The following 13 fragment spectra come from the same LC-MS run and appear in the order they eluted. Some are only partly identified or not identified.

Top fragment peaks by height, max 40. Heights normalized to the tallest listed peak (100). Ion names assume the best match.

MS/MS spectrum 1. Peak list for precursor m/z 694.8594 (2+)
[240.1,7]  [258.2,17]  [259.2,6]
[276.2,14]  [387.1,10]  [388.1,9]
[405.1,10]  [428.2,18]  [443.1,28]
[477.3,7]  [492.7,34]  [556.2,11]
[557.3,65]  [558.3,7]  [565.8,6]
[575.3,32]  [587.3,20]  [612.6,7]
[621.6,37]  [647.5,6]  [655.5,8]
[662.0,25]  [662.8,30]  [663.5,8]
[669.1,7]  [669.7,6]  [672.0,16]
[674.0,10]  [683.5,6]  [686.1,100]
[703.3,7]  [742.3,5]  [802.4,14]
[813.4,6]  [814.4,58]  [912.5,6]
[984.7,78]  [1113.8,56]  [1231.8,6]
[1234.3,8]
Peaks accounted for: 686.1 is precursor-H2O++; 984.7 is b6; 557.3 is b7++ or y4-H2O; 814.4 is b5; 621.6 is b8++; 492.7 is b6++; 575.3 is y4; 587.3 is b3; 258.2 is y2-H2O; 276.2 is y2; 802.4 is y6; 405.1 is y3; 387.1 is y3-H2O; 703.3 is y5
Top candidate: (tmt)-EEVVQK(ac)EQE
Match probability: 0.99
Formula: C56[13C]4H98N13[15N]O23
Monoisotopic mass: 1387.7034 Da
Share of listed intensity explained: 61%
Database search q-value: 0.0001

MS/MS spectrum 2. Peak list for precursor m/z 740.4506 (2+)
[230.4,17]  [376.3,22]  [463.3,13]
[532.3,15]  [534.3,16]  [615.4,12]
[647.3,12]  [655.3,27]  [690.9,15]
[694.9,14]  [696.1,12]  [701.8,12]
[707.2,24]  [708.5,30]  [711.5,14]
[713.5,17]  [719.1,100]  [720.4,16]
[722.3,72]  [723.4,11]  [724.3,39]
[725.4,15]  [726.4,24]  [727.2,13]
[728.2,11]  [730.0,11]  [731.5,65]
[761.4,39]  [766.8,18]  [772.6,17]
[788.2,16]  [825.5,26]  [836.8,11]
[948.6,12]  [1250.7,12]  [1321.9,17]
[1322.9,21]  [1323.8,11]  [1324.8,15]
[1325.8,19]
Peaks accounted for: 731.5 is precursor-H2O++; 376.3 is y1; 532.3 is y3; 948.6 is b6; 647.3 is b4-H2O
Top candidate: (tmt)-NYGTK(ac)LGVK(tmt)
Match probability: 0.50

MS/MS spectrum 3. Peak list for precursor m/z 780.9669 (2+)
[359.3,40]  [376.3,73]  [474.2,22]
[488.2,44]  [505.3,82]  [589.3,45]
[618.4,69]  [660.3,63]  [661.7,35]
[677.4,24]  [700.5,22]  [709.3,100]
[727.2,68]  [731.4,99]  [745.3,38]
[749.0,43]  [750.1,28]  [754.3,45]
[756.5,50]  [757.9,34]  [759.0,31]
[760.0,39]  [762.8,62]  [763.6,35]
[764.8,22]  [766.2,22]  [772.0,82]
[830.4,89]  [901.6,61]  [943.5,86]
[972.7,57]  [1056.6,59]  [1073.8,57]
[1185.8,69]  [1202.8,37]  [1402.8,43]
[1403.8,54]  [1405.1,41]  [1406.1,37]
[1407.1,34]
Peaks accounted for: 731.4 is y4; 830.4 is b5; 943.5 is b6; 505.3 is y2; 772.0 is precursor-H2O++; 376.3 is y1; 618.4 is y3; 660.3 is b4; 901.6 is y5; 1056.6 is b7; 1073.8 is y7; 972.7 is y6; 589.3 is b3; 488.2 is b2; 359.3 is b1; 1202.8 is y8
Top candidate: (tmt)-EETAK(ac)LIEK(tmt)
Match probability: 0.99
Formula: C64[13C]8H123N13[15N]2O22
Monoisotopic mass: 1559.9176 Da
Share of listed intensity explained: 51%
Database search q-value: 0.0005

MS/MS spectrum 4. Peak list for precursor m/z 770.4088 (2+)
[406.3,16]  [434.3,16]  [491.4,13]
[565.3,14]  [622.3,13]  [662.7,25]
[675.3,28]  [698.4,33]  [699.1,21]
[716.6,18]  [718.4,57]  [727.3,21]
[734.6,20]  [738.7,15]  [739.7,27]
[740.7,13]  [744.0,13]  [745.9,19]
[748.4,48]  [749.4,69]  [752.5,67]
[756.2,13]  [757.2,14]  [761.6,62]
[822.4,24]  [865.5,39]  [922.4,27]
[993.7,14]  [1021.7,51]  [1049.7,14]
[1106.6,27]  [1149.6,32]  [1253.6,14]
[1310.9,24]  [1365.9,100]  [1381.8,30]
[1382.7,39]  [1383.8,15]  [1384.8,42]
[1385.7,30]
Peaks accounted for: 761.6 is precursor-H2O++; 718.4 is b5; 1021.7 is b8; 865.5 is b6; 1149.6 is b9; 675.3 is y6; 922.4 is b7; 1106.6 is y10; 822.4 is y7; 434.3 is b2; 406.3 is a2; 1049.7 is y9; 1253.6 is y11; 491.4 is b3
Top candidate: (tmt)-GFGGK(ac)FGVQTDR
Match probability: 0.99
Formula: C66[13C]4H107N18[15N]O20
Monoisotopic mass: 1538.8044 Da
Share of listed intensity explained: 36%
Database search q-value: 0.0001

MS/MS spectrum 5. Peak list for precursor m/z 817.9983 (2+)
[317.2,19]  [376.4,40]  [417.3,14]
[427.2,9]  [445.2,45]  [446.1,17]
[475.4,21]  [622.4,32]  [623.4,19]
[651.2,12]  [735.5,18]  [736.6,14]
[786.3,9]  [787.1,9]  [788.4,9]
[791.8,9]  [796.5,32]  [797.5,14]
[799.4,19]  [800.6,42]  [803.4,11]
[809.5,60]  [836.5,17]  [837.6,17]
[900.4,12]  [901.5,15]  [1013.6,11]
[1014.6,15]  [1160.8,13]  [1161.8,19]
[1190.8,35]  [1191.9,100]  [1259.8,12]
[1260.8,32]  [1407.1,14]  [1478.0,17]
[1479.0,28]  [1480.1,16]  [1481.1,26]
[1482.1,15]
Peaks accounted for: 445.2 is b2; 376.4 is y1; 1190.8 is y8; 622.4 is y3; 475.4 is y2; 799.4 is b5; 317.2 is b1; 735.5 is y4; 836.5 is y5; 446.1 is b2 iso1; 417.3 is a2; 1160.8 is b8; 900.4 is b6; 1259.8 is b9; 1013.6 is b7; 427.2 is b2-H2O
Top candidate: (tmt)-SQPSK(ac)TLFVK(tmt)
Match probability: 0.99
Formula: C70[13C]8H129N15[15N]2O20
Monoisotopic mass: 1633.9809 Da
Share of listed intensity explained: 38%
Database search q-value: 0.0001

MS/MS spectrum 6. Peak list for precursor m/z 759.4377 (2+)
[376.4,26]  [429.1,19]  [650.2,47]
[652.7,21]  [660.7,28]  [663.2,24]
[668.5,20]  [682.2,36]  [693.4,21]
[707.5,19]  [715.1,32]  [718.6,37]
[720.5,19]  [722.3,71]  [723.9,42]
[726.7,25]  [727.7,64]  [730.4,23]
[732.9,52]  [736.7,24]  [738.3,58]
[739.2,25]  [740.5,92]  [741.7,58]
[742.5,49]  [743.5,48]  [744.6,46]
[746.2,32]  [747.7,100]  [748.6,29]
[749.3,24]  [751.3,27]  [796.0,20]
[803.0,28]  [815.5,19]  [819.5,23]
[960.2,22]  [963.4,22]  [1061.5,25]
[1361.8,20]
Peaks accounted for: 718.6 is y8; 376.4 is y4; 1061.5 is y11
Top candidate: (tmt)-QVVMLLTAGSGGR
Match probability: 0.90
Formula: C62[13C]4H117N18[15N]O19S
Monoisotopic mass: 1516.8598 Da
Share of listed intensity explained: 6%
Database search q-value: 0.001

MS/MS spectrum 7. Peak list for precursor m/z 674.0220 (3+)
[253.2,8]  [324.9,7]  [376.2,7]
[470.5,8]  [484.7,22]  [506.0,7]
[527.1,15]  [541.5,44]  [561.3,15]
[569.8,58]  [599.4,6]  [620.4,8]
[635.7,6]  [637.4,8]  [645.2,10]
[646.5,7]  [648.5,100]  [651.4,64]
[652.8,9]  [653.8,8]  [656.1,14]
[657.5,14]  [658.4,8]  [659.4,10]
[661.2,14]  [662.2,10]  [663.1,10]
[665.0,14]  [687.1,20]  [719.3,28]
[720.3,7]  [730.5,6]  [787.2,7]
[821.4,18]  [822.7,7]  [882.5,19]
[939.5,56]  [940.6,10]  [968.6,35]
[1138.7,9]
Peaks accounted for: 648.5 is y5; 651.4 is b10++; 569.8 is b9++; 939.5 is y8; 541.5 is b8++; 968.6 is b7; 719.3 is y6; 687.1 is b11++; 882.5 is y7; 821.4 is b6; 527.1 is y9++; 657.5 is y12++; 940.6 is y8 iso1; 1138.7 is b9; 620.4 is b3; 470.5 is y8++; 720.3 is y6 iso1; 324.9 is y5++
Top candidate: (tmt)-YLNSGGFIGYAPYVNR
Match probability: 0.99
Formula: C92[13C]4H139N22[15N]O25
Monoisotopic mass: 2019.0417 Da
Share of listed intensity explained: 71%
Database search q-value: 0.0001

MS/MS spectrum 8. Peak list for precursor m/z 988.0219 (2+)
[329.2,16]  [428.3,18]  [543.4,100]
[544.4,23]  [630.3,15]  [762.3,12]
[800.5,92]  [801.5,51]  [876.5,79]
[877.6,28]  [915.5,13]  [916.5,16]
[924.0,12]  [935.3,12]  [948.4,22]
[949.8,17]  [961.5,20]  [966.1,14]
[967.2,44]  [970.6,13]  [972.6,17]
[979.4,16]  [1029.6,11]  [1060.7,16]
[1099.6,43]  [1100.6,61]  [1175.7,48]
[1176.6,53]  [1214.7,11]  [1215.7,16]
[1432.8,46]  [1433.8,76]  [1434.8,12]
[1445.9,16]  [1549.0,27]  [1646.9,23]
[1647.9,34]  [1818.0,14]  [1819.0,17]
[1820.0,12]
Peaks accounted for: 543.4 is b3; 800.5 is y6; 876.5 is b6; 801.5 is y6 iso1; 1175.7 is b9; 1432.8 is y12; 1099.6 is y9; 877.6 is b6 iso1; 1646.9 is y14; 544.4 is b3 iso1; 428.3 is b2; 1060.7 is b8; 329.2 is b1; 630.3 is y5 or b4; 915.5 is y7; 1214.7 is y10
Top candidate: (tmt)-VVDSMDALDK(ac)VVQER
Match probability: 0.99
Formula: C81[13C]4H144N21[15N]O29S
Monoisotopic mass: 1974.0295 Da
Share of listed intensity explained: 53%
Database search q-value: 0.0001

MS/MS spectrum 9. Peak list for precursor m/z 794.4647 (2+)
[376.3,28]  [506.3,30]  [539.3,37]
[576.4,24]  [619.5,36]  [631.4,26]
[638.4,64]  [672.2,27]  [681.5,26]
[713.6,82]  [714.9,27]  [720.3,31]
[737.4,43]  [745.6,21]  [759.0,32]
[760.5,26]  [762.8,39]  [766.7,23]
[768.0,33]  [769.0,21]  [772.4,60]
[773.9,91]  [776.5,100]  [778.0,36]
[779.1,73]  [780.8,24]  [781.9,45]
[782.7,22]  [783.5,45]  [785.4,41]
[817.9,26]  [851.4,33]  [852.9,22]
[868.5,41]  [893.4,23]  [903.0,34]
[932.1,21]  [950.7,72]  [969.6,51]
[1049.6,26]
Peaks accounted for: 638.4 is y3; 969.6 is y6; 737.4 is y4; 868.5 is y5; 785.4 is precursor-H2O++; 539.3 is y2; 619.5 is b3; 851.4 is b5; 720.3 is b4; 506.3 is b2; 376.3 is y1; 1049.6 is b7
Top candidate: (tmt)-EFITMVVYK(tmt)
Match probability: 0.99
Formula: C70[13C]8H124N12[15N]2O18S
Monoisotopic mass: 1586.9148 Da
Share of listed intensity explained: 30%
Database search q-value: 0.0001

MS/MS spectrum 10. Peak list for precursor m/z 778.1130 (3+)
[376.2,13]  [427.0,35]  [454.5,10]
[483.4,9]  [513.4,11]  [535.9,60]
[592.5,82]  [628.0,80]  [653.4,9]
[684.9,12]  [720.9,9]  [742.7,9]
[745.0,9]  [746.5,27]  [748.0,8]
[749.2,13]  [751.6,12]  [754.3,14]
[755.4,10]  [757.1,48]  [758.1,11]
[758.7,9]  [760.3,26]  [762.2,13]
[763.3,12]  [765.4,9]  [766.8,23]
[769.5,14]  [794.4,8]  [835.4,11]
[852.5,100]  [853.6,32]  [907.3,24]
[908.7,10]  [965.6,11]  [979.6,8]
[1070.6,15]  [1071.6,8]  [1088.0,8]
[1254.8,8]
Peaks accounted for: 852.5 is y5; 592.5 is b7++; 628.0 is b8++; 535.9 is b6++; 427.0 is y5++; 1070.6 is b6; 376.2 is y1; 965.6 is y6; 513.4 is y2; 835.4 is y5-NH3; 483.4 is y6++; 1071.6 is b6 iso1; 1254.8 is b8; 794.4 is b4
Top candidate: (tmt)-QC(cam)LYLYLALLPQNHK(tmt)
Match probability: 0.99
Formula: C103[13C]8H176N24[15N]2O26S
Monoisotopic mass: 2331.3179 Da
Share of listed intensity explained: 54%
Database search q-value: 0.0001

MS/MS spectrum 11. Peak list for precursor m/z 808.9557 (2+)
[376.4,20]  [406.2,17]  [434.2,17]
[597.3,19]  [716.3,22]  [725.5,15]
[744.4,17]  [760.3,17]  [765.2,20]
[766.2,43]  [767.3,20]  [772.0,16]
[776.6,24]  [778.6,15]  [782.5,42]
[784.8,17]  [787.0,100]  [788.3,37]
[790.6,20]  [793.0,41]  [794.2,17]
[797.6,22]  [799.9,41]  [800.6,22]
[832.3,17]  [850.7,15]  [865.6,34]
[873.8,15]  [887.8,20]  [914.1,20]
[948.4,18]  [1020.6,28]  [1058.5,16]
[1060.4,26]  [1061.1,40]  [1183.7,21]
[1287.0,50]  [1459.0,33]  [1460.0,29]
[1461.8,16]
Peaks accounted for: 799.9 is precursor-H2O++; 1020.6 is y9; 716.3 is a4; 1183.7 is y10; 597.3 is b3; 744.4 is b4; 434.2 is b2; 406.2 is a2; 1058.5 is b7
Top candidate: (tmt)-GFYFNTVLSLAR
Match probability: 0.90
Formula: C74[13C]4H118N17[15N]O19
Monoisotopic mass: 1615.8925 Da
Share of listed intensity explained: 19%
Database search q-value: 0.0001

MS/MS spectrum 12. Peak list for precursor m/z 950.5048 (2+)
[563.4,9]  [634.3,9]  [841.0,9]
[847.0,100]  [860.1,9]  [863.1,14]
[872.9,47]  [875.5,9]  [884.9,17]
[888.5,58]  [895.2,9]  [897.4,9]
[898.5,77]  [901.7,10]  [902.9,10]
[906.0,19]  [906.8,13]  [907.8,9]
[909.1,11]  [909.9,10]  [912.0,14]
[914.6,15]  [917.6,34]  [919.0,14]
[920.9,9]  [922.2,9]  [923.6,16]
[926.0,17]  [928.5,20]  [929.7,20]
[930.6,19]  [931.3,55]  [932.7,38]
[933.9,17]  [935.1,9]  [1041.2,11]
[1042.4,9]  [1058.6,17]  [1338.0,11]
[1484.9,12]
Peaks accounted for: 1484.9 is y12; 634.3 is b3; 563.4 is b2
Top candidate: (tmt)-WFATTDWIAIYQR
Match probability: 0.55
Close rivals: (tmt)-VNELGRPARDEGGSGR at M+1 - 0.05

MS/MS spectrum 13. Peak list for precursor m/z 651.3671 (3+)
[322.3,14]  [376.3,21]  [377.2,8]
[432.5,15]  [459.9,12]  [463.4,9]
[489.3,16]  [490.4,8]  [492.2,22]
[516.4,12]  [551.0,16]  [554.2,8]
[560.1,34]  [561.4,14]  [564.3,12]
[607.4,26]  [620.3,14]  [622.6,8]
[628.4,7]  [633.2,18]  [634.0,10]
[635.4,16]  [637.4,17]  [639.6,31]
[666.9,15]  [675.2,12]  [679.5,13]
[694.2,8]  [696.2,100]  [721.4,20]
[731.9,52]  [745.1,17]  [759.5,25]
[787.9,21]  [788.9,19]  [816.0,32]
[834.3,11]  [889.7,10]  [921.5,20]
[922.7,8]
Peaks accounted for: 560.1 is b9++; 816.0 is b14++; 607.4 is b10-H2O++; 759.5 is b13++; 492.2 is y4; 721.4 is y6; 921.5 is y8; 551.0 is b9-H2O++; 666.9 is b11++; 620.3 is y5; 322.3 is y2; 516.4 is b8++; 834.3 is y7; 889.7 is b15++
Top candidate: (tmt)-VSGSINMLSLTQGLFR
Match probability: 0.99
Formula: C83[13C]4H147N22[15N]O25S
Monoisotopic mass: 1951.0764 Da
Share of listed intensity explained: 36%
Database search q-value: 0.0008

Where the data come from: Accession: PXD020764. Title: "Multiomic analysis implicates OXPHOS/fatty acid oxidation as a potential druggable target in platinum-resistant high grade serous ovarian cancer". The biological material was derived from Homo sapiens. Paired high grade serous ovarian cancer cell lines taken from three patients before and after acquiring platinum resistance were treated with carboplatin (8 and 24 hours) or vehicle, in biological triplicate, and profiled by multiomics to find pathways linked to resistance. These runs are the acetylome of the cell lines, multiplexed as six TMT-10plex groups, each with a pooled bridge channel. The sample: material: cells; health: high grade serous ovarian cancer; extract: acetyl-lysine peptide enrichment (acetylome); multiplexed conditions: cell line pairs (platinum-sensitive and resistant), carboplatin 8 h, 24 h or vehicle, plus bridge channel. The protein sample was treated with trypsin for digestion. Fragment spectra were generated by CID and measured on Orbitrap Fusion. Fragments were measured at unit resolution, so match them within 0.5 m/z.